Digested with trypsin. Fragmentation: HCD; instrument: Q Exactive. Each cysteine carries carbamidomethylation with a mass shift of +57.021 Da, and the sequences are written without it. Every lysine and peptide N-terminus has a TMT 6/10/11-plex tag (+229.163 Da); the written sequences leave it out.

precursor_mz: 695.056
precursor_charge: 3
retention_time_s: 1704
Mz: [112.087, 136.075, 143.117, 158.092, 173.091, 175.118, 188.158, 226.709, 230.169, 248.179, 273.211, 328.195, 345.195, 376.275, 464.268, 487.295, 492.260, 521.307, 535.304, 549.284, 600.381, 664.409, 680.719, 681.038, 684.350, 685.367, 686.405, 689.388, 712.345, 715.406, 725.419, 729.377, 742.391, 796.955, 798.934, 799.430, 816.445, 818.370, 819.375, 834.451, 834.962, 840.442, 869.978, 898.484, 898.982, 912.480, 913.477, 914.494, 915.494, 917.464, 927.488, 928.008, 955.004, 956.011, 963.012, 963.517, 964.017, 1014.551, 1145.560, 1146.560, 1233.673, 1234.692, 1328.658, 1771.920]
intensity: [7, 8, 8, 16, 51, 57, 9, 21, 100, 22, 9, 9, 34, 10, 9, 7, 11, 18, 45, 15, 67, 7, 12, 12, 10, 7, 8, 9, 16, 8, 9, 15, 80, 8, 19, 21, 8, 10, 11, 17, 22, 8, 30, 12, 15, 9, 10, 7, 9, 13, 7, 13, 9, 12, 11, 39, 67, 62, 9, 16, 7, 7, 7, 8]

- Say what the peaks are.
  imm R-17 112.087
imm Y 136.075
y1-17 158.092
y1 175.118
intact tag 230.169
y3-17 328.195
b1 345.195
a2 464.268
y5 487.295
b2 492.260
b5(2+) 535.304
b3 549.284
y6 600.381
a4 684.350
y11(2+) 686.405
b4 712.345
y7 715.406
FGYK internal 725.419
b9(2+) 742.391
b10(2+) 798.934
y8-17 799.430
y8 816.445
b11(2+) 834.451
b11(2+) M+1 834.962
b12(2+) 869.978
b13(2+) 898.484
b13(2+) M+1 898.982
y10 1014.551

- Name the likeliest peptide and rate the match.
  DFGYKPTTDLAAGLR, 0.99

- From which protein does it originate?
  UDP-glucuronate 4-epimerase 6 (GAE6, Q9LIS3), residues 419 to 433.

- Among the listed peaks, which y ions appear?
  y1, y5, y6, y7, y8, y10 and y11.